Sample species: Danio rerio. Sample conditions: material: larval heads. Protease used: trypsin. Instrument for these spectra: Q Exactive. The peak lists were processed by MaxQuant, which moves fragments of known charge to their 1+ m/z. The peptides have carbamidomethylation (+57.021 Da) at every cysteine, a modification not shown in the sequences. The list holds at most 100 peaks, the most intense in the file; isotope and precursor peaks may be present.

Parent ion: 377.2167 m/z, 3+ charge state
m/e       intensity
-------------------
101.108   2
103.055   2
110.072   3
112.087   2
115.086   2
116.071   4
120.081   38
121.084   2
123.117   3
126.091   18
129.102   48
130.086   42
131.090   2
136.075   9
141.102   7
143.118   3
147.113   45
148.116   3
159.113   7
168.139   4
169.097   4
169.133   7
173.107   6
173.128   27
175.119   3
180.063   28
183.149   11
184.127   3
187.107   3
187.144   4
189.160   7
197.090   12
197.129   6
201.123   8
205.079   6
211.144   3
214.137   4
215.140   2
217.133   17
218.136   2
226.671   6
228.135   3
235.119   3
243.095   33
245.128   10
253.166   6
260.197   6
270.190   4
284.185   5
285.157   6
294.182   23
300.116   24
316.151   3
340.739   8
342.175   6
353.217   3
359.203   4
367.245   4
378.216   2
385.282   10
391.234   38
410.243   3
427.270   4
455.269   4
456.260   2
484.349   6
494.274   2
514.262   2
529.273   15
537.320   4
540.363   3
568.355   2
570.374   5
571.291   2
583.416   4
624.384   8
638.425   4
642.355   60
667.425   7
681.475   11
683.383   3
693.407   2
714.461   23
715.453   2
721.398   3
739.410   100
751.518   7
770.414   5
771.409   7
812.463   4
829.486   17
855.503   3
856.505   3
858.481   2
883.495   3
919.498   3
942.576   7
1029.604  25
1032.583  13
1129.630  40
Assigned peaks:
739.410  b7
129.102  y1-H2O
147.113  y1
130.086  y1-NH3
1129.630  precursor
120.081  Imm-F
391.234  y3
294.182  y2
1032.583  y9
183.149  a2
624.384  b6
284.185  b5(2+)
367.245  b3
148.116  y1 M+1
184.127  b3(2+)
721.398  b7-H2O
919.498  y8
175.119  b3-H2O(2+)
211.144  b2
121.084  Imm-F M+1
131.090  y1-NH3 M+1
112.087  Imm-R-NH3
101.108  Imm-K
Peptide: PLRISGDPFK
Posterior probability: 99%
Competing matches: none in contention
Molecular formula: C52H84N14O14
Calculated monoisotopic mass: 1128.6291 Da
Mass error: -0.8 ppm
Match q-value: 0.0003
Protein's organism: Danio rerio
Residues whose order the peaks leave open: I4-S5